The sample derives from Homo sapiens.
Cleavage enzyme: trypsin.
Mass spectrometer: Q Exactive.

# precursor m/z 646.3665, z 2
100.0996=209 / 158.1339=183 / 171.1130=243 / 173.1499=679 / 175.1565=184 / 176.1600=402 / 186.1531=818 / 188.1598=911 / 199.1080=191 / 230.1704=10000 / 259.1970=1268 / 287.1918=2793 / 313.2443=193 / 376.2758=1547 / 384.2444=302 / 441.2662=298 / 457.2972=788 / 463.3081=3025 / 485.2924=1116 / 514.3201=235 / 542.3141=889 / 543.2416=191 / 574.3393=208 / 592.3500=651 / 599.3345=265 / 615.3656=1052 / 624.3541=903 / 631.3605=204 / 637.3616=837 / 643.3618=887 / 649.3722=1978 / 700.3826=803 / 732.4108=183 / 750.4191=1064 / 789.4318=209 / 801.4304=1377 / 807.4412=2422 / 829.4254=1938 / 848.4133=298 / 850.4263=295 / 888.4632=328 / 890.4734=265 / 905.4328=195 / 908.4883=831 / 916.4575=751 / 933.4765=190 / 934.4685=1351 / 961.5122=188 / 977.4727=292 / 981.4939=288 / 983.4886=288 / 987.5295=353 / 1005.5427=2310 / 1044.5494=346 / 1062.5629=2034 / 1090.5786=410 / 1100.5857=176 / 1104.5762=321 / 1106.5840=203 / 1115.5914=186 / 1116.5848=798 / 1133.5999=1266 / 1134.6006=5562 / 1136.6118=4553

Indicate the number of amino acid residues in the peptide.
9 residues.

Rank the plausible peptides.
  (tmt)-GPTGTGESK(tmt) | confident

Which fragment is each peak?
y1 at 376.28; y2 at 463.31; y3 at 592.35; y4 at 649.37; y5 at 750.42; y6 at 807.44; y7 at 908.49; y8 at 1005.54; b1 at 287.19; b2 at 384.24; b3 at 485.29; b4 at 542.31; b5 at 643.36; b6 at 700.38; b7 at 829.43; b8 at 916.46; y3-H2O at 574.34; y4-H2O at 631.36; y5-H2O at 732.41; y6-H2O at 789.43; y7-H2O at 890.47; y8-H2O at 987.53; a1 at 259.20; a3 at 457.30; a4 at 514.32; a5 at 615.37; a7 at 801.43; a8 at 888.46; p-H2O²⁺ at 637.36; internal PT-CO at 171.11; internal PT at 199.11; internal PTGTGE at 543.24; intact tag at 230.17

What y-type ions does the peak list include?
y1, y2, y3, y4, y5, y6, y7 and y8.

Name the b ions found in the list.
b1, b2, b3, b4, b5, b6, b7 and b8.

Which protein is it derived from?
Transthyretin (TTR, P02766), residues 21 to 29.

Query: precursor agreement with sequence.
Taking 646.3665 as the calculated m/z, the error equals -0.1 ppm.